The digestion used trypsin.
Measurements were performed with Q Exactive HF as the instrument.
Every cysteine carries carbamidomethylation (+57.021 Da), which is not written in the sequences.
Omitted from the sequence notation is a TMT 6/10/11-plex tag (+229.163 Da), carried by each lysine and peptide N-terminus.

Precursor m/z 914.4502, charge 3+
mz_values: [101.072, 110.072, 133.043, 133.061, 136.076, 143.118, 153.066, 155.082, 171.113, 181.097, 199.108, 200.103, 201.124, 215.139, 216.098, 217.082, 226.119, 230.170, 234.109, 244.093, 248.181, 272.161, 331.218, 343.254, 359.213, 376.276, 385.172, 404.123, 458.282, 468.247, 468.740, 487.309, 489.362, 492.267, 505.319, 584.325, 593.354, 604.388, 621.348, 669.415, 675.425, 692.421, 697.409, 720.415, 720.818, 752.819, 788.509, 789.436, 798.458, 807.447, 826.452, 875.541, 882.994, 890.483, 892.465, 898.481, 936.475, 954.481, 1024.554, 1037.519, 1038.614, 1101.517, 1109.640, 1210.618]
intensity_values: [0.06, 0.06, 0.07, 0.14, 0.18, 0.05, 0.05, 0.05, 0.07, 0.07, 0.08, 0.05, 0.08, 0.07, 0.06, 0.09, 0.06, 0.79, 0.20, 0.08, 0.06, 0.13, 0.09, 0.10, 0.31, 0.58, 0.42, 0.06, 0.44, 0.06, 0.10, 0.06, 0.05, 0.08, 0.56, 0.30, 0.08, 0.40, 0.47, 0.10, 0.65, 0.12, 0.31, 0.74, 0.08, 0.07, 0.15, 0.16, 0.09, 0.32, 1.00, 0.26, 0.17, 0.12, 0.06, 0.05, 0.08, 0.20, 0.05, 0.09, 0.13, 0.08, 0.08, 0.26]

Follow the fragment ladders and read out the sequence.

The neutral mass of the precursor (m/z 914.4502, 3+) is 2740.329 Da.

y ions in order from the C-terminus, measured from water plus a proton (19.018):
y1 376.276: +357.258 = K(+229.16)
y2 505.319: +129.043 = E
y3 604.388: +99.069 = V
y4 675.425: +71.037 = A
y5 788.509: +113.084 = L/I
y6 875.541: +87.032 = S
y7 1038.614: +163.073 = Y
y8 1109.640: +71.026 = A
Step from the last y ion to MH+: 1631.70 = an unread stretch

b series, read from the N-terminus, starting from a proton (1.007):
b1 343.254: +342.247 = L/I with the terminal +229.16
b2 458.282: +115.028 = D
b3 621.348: +163.066 = Y
b4 720.415: +99.067 = V
b5 807.447: +87.032 = S
b6 954.481: +147.034 = M(+15.99)
b7 1101.517: +147.036 = M(+15.99)

Between the cleavages of b 1101.517 and y 1109.640, by the precursor mass: 531.19 = an unread stretch

Sequence with mass gaps: LDYVSM[Oxidation]M[Oxidation][gap 531.19]AYSLAVEK. L is written for L/I.

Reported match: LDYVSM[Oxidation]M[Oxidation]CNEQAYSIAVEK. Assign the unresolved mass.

C[Carbamidomethyl]NEQ weighs 531.175, for the gap of 531.19.
The peptide's calculated mass is 2740.316 Da.

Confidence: 0.99
Fragment ions:
| m/z | ion |
|---|---|
| 101.072 | imm Q |
| 133.043 | imm C(cam) |
| 136.076 | imm Y |
| 143.118 | AV-CO internal |
| 171.113 | AV internal |
| 200.103 | QA internal |
| 201.124 | SI internal |
| 216.098 | NE-CO internal |
| 230.170 | tag ion |
| 244.093 | NE internal |
| 272.161 | SIA internal |
| 343.254 | b1 |
| 376.276 | y1 |
| 404.123 | CNE internal |
| 458.282 | b2 |
| 487.309 | y2-H2O |
| 505.319 | y2 |
| 593.354 | a3 |
| 604.388 | y3 |
| 621.348 | b3 |
| 675.425 | y4 |
| 692.421 | a4 |
| 720.415 | b4 |
| 788.509 | y5 |
| 789.436 | b5-H2O |
| 807.447 | b5 |
| 875.541 | y6 |
| 890.483 | b6-CH4SO |
| 936.475 | b6-H2O |
| 954.481 | b6 |
| 1037.519 | b7-CH4SO |
| 1038.614 | y7 |
| 1101.517 | b7 |
| 1109.640 | y8 |